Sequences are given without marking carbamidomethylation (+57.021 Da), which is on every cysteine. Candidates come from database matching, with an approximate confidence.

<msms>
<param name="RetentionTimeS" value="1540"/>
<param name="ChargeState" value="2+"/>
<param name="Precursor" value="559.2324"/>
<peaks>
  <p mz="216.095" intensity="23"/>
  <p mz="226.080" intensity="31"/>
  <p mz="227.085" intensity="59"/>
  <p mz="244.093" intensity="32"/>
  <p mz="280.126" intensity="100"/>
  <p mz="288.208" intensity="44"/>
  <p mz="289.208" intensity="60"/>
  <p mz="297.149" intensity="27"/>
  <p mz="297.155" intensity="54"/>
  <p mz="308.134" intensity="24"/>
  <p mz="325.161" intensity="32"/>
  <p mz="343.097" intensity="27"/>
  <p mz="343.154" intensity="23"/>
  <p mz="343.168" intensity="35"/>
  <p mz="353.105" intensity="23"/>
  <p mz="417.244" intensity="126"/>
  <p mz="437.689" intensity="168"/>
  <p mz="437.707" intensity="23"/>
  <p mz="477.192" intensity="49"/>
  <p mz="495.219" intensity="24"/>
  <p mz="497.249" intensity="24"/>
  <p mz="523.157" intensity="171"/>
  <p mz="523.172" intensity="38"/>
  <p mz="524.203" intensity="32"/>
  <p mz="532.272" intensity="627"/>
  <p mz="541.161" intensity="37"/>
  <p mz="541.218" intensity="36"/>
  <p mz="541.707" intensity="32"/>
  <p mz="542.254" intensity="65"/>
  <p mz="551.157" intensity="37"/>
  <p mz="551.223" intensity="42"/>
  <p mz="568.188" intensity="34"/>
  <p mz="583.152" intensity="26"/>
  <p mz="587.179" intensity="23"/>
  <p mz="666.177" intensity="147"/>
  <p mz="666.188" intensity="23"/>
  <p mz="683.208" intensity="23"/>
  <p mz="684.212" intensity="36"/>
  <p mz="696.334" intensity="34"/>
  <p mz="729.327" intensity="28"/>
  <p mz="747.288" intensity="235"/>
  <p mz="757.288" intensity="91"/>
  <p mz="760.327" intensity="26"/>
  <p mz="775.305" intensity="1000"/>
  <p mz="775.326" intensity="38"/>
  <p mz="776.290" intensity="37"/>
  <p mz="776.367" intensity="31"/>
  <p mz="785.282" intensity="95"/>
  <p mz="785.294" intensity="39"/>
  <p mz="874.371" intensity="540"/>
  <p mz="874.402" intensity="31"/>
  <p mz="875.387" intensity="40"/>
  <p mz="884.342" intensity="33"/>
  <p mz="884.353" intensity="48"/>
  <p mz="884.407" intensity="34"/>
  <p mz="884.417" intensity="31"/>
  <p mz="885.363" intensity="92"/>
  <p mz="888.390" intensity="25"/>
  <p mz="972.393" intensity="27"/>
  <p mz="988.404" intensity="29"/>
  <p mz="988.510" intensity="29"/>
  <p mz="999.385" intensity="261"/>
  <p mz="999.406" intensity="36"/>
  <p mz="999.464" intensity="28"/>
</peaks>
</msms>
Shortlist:
- ENVY[Phospho]DELR [0.99]
Modified residues: phosphorylation on Y4; Molecular formula: C44H69N12O20P; Calculated mass: 1116.4489 Da; Error: +1.2 ppm; Bonds covered: 5 of 7; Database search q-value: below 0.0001; Protein: SWI/SNF-related matrix-associated actin-dependent regulator of chromatin subfamily A member 5 (SMARCA5, O60264); Residues: 967-974; Taxon: Homo sapiens; Observed mass: 1116.450 Da
Interpreted peaks:
  417.244 y3
  532.272 y4
  775.305 y5
  874.371 y6
  437.689 y6²⁺
  988.404 y7
  244.093 b2
  757.288 y5-H2O
  226.080 b2-H2O
  568.188 b4-H2O
  683.208 b5-H2O
  216.095 a2
  587.179 int VY[Phospho]DE

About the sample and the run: Organism: Homo sapiens. The protein sample was treated with trypsin for digestion.